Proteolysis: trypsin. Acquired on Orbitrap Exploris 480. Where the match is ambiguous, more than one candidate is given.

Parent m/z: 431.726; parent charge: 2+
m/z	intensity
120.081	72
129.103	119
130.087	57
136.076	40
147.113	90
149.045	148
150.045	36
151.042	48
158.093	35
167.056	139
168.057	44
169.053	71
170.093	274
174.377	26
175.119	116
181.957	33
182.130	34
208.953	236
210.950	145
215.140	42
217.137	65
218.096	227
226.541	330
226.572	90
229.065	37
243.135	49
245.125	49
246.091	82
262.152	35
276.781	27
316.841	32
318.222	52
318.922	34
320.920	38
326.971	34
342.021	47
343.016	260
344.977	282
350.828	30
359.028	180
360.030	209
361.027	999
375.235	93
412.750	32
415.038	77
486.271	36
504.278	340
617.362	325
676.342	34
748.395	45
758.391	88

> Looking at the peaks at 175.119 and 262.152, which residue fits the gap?
Taking the difference yields 87.033, in agreement with serine (S), residue mass 87.032.

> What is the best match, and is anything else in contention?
{"NMIELSR": 0.99}

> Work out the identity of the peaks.
y1-NH3+ (158.093), y1+ (175.119), a2+ (218.096), b2-NH3+ (229.065), y2-NH3+ (245.125), b2+ (246.091), y2+ (262.152), y3+ (375.235), y4-H2O+ (486.271), y4+ (504.278), y5+ (617.362)

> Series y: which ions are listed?
y1, y2, y3, y4 and y5.